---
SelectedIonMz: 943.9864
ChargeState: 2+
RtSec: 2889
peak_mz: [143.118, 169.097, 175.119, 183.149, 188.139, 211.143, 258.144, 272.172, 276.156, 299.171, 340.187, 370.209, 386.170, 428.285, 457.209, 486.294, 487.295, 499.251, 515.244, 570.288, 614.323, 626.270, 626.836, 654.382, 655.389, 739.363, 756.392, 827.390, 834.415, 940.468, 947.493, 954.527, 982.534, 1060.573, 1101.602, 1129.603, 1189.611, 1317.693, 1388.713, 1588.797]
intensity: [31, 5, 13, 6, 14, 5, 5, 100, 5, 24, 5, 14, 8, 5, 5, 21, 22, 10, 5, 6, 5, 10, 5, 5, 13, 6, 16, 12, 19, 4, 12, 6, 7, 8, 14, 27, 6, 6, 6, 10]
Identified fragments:
ion	m/z
a(1)	143.118
y(1)	175.119
y(2)	272.172
b(2)	299.171
b(3)	370.209
b(4)	499.251
b(5)	570.288
y(5)	614.323
b(7)	827.390
y(7)	834.415
b(8)	940.468
y(8)	947.493
y(9)	1060.573
y(10)	1189.611
y(12)	1388.713
y(14)	1588.797
Likeliest peptide: [Carbamidomethyl]-LQAEAQELLGYQVDPR
Certainty: 0.75
Also possible: nothing close

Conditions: The biological source of the sample is Homo sapiens. Sample details: strain: HEK293T; material: cells; treatment: paclitaxel (mitotic arrest); time: mitosis; medium: DMEM with 10% fetal bovine serum; extract: anti-FLAG immunoprecipitation, in-gel digest. The proteins underwent trypsin digestion. Fragmentation by HCD; spectra measured on Q Exactive HF.